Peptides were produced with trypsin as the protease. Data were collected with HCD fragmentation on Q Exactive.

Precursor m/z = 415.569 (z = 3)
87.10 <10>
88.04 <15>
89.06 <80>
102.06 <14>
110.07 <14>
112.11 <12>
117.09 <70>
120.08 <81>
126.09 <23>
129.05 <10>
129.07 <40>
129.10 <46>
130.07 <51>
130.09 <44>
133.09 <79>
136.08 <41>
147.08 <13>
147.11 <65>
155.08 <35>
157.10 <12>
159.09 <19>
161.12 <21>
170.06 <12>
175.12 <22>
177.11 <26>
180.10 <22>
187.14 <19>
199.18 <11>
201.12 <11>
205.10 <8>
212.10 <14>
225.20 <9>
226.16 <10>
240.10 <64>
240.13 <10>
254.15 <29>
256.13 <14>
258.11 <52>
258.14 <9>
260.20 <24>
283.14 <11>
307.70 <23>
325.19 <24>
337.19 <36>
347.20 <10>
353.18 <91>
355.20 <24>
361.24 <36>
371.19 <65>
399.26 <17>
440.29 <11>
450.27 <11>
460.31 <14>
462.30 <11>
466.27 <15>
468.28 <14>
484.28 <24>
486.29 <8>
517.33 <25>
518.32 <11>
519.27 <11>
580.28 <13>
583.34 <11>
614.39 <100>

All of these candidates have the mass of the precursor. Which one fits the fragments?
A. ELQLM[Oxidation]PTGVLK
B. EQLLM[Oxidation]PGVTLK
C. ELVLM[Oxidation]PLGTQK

EQLLM[Oxidation]PGVTLK, option B. Matched b and y ions per candidate: 7 for A, 10 for B and 1 for C.

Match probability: 0.99
What each peak is: 147.11: y1 +K, 260.20: y2 +L, 361.24: y3 +T, 460.31: y4 +V, 517.33: y5 +G, 614.39: y6 +P, 307.70: y6++, 258.11: b2 +EQ, 371.19: b3 +L, 484.28: b4 +L, 129.10: y1-H2O, 130.09: y1-NH3, 240.10: b2-H2O, 353.18: b3-H2O, 466.27: b4-H2O, 102.06: a1, 240.13: GVT-H2O internal, 254.15: PGV internal, 258.14: GVT internal, 355.20: PGVT internal, 468.28: PGVTL internal